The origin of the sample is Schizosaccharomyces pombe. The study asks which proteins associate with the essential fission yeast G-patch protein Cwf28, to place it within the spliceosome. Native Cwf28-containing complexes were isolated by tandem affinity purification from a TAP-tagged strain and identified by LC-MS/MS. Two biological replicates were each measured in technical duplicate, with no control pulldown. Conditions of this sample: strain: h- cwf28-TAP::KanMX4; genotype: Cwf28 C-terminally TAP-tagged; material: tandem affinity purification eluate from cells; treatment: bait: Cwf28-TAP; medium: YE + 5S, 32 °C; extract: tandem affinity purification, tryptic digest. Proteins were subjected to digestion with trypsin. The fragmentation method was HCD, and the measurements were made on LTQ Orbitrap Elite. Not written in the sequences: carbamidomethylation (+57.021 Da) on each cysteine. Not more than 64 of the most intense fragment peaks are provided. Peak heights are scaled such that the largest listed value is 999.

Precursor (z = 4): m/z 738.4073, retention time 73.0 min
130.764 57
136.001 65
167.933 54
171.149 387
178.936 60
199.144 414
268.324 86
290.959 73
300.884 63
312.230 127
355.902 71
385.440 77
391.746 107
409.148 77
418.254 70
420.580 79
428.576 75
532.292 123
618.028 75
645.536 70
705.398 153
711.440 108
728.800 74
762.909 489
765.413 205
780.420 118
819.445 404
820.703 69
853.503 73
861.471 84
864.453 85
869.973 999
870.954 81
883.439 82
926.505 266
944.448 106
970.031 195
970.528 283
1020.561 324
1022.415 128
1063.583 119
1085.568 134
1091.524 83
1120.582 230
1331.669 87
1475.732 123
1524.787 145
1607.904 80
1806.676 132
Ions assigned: y14 at 1524.787, y15++ +I at 819.445, y16++ +T at 869.973, y17++ +I at 926.505, y18++ +S at 970.031, y19++ +T at 1020.561, y21++ +AE at 1120.582, b2 +VV at 199.144, b3 +L at 312.230, b7 at 711.440, a2 at 171.149, y18++ iso1 at 970.528
Proposed sequence: VVLATNIAETSITIDGVNFVIDSGFVKQ
Reliability: 80%
Other contenders: none of these [20%]